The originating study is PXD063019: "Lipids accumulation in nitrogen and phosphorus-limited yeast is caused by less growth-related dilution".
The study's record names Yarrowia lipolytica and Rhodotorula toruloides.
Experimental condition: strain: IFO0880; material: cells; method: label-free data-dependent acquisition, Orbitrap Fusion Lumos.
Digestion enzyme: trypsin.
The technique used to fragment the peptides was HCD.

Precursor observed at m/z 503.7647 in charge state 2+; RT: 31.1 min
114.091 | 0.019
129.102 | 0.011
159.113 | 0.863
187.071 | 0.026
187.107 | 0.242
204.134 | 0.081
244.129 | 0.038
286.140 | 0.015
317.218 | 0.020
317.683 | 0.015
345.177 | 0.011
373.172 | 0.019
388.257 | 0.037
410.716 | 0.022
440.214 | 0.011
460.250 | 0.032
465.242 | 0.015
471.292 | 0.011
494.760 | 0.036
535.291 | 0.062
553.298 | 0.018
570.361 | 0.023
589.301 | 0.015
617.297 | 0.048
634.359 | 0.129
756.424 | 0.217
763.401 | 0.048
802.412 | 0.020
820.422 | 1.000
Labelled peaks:
204.134: y2
317.218: y3
388.257: y4
535.291: y5
634.359: y6
317.683: y6++
763.401: y7
820.422: y8
410.716: y8++
460.250: y9++
187.107: b2
244.129: b3
373.172: b4
129.102: y1-H2O
471.292: y5-CH4SO
570.361: y6-CH4SO
756.424: y8-CH4SO
802.412: y8-H2O
159.113: a2
345.177: a4
494.760: prec-H2O++
187.071: int. GE
286.140: int. VGE
Peptide candidates:
- SVGEVM[Oxidation]AIGK: 0.99
Calculated mass: 1005.5165 Da; Intensity explained: 96%; Cleavages seen: 8 of 9; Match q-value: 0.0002; Observed mass: 1005.515 Da; Residues the ladder does not order: G9-K10